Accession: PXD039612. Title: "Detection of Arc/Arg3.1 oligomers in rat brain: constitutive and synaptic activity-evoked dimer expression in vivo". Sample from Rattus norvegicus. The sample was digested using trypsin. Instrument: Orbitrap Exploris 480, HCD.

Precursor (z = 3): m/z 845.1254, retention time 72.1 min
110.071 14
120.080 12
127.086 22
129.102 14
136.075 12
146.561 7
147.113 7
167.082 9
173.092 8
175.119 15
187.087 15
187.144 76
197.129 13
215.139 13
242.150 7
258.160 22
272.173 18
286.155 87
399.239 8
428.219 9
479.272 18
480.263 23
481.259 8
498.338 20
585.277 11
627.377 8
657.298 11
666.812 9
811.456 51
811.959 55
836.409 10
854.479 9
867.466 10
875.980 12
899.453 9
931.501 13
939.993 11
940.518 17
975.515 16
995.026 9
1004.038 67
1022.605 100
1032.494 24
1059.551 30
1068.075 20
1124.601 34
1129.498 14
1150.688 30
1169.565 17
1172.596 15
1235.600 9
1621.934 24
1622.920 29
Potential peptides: {"VWLQGAQEPC(+71.04)TVKPAQVEPLLR": "leaning, 70%"}
Neutral mass: 2532.354 Da
Annotation:
- y1, 175.119
- int(LQ), 242.150
- a2, 258.160
- b2, 286.155
- b3, 399.239
- y4, 498.338
- y5, 627.377
- y14²⁺, 811.456
- y14²⁺ isotope, 811.959
- y15-NH3²⁺, 867.466
- y15²⁺, 875.980
- y16-NH3²⁺, 931.501
- y16²⁺, 939.993
- y17²⁺, 975.515
- y18-H2O²⁺, 995.026
- y18²⁺, 1004.038
- y9, 1022.605
- y19-NH3²⁺, 1059.551
- y19²⁺, 1068.075
- y20²⁺, 1124.601
- y10, 1150.688
- y14, 1621.934